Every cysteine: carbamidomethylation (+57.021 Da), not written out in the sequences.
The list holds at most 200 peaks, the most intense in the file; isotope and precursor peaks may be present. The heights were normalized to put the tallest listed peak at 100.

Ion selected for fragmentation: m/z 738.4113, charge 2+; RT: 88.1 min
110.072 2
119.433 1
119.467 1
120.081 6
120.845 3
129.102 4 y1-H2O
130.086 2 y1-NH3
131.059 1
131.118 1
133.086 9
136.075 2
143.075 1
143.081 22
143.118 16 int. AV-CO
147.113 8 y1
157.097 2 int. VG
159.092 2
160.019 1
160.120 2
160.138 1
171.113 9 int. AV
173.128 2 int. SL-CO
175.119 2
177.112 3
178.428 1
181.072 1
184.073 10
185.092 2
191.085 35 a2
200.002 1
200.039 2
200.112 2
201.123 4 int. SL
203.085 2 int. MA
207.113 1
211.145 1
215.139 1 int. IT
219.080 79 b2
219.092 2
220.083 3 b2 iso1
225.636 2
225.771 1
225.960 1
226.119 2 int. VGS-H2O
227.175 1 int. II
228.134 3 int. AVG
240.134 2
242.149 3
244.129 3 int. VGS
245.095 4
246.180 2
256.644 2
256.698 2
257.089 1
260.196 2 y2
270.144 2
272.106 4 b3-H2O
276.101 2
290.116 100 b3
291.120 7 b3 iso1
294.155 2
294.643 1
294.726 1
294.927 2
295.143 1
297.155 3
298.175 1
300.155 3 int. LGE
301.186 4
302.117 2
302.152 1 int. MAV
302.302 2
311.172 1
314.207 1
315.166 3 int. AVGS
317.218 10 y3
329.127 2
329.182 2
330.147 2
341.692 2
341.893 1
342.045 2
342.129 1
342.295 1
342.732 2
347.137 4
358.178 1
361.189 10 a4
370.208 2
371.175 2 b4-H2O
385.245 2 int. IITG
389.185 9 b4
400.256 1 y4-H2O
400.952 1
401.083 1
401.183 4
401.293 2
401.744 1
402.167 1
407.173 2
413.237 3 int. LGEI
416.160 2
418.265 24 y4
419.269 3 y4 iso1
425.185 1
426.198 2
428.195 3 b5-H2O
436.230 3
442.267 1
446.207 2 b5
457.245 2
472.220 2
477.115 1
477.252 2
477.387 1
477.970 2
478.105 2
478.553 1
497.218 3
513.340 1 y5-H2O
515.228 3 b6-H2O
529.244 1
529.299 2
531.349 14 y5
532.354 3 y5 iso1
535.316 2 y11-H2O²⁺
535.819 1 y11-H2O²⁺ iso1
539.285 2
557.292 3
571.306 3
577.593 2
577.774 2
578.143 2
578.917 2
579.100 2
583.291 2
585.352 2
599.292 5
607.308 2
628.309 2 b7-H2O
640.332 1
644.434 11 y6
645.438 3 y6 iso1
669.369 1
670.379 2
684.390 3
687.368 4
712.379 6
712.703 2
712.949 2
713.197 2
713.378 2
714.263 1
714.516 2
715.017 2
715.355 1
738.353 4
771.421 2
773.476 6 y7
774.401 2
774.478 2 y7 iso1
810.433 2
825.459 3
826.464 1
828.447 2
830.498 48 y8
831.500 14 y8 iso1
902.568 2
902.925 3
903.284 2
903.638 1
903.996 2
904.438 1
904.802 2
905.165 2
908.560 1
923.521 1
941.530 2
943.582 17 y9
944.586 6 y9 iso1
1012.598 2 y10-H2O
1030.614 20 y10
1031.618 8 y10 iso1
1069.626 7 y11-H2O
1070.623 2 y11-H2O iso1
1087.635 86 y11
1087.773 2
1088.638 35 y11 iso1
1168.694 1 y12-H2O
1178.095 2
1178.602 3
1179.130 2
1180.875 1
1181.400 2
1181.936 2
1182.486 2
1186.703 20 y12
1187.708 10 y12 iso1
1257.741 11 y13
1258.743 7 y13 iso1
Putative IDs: {"SMAVGSLGEIITGLK": "high"}
PTMs: none
Chemical formula: C64H114N16O21S
Monoisotopic mass: 1474.8065 Da
Precursor error: +1.0 ppm
Bond coverage: 13 of 14
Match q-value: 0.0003
Protein's organism: Phaffia rhodozyma
Neutral mass: 1474.808 Da
Residues the ladder does not order: S1-M2

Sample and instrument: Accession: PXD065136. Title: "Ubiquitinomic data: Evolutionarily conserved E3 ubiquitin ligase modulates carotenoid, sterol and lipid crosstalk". Sample origin: Phaffia rhodozyma. Sample conditions: strain: CBS 6938; material: cells; time: 12 h culture; extract: K-ε-GG ubiquitin remnant peptide enrichment. Proteins were subjected to digestion with trypsin. Data were collected with HCD fragmentation on Q Exactive HF-X.